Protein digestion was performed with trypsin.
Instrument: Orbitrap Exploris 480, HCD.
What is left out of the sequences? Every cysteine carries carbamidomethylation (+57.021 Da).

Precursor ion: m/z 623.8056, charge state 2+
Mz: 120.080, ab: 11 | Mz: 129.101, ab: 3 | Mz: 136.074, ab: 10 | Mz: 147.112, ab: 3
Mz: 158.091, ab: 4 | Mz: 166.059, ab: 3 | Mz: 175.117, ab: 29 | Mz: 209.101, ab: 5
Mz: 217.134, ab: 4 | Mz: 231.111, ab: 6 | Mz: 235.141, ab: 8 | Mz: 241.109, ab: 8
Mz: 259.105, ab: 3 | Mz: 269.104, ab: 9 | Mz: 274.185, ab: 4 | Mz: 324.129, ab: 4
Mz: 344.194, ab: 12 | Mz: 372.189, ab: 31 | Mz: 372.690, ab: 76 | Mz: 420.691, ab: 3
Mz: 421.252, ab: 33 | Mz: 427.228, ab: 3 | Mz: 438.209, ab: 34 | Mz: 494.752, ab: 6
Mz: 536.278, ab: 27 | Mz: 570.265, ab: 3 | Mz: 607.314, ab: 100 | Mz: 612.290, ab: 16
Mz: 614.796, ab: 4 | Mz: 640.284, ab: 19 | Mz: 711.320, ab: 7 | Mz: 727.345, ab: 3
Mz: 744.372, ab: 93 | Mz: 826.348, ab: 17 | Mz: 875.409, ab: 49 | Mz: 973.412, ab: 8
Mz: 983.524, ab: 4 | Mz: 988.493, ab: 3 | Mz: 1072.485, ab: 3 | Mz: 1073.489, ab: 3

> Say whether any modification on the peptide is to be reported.
Yes, specifically cyclisation to pyroglutamate on the N-terminus.

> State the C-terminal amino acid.
Arginine, symbol R.

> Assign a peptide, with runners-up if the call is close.
(pyro)-QFIMHADFVR (0.99)

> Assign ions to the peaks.
607.314 y5; 744.372 y6; 372.690 y6²⁺; 875.409 y7; 438.209 y7²⁺; 421.252 y3; 372.189 b3; 175.117 y1; 536.278 y4; 640.284 b5; 826.348 b7; 612.290 a5; 344.194 a3; 120.080 immonium F; 269.104 int MH; 973.412 b8; 241.109 int MH-CO; 711.320 b6; 494.752 y8²⁺; 231.111 a2; 209.101 int HA; 274.185 y2; 158.091 y1-NH3; 614.796 prec-H2O²⁺; 324.129 int HAD; 1073.489 b9 iso1; 1072.485 b9; 988.493 y8; 259.105 b2; 727.345 y6-NH3